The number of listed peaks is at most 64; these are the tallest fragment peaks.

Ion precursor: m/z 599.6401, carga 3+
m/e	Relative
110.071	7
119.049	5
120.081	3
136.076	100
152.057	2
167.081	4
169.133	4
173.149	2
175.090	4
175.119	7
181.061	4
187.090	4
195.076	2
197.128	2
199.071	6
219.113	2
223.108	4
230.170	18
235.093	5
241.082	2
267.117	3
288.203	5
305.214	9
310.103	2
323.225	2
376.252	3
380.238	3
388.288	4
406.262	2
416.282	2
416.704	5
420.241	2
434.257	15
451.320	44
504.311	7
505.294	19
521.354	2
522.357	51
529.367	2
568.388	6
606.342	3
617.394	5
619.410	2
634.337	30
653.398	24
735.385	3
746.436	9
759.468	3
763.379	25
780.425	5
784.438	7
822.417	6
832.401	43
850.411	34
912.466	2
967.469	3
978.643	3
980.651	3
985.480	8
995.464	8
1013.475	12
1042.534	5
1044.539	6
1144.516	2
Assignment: [TMTpro]-EAEESYMMAK[TMTpro]
Reliability: near certain
Close rivals: -
Formula: C65[13C]14H127N13[15N]4O25S2
Precursor mass error: +0.2 ppm
Explained intensity: 71%
Protein match: Protein O-mannosyl-transferase TMTC3 (TMTC3, Q6ZXV5)
Residues: 498-507
Taxon: Homo sapiens
Residues the ladder does not order: none
Peak annotations:
136.076 Y immonium
305.214 whole tag
406.262 a1
434.257 b1
451.320 y1
505.294 b2
522.357 y2
606.342 a3
634.337 b3
653.398 y3
735.385 a4
763.379 b4
784.438 y4
822.417 a5
832.401 b5-18
850.411 b5
985.480 a6
995.464 b6-18
1013.475 b6
1144.516 b7

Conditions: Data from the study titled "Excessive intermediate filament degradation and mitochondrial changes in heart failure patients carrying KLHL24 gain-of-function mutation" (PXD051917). The sample was prepared from Homo sapiens. Protease used: trypsin. Measured on Orbitrap Exploris 480 (HCD).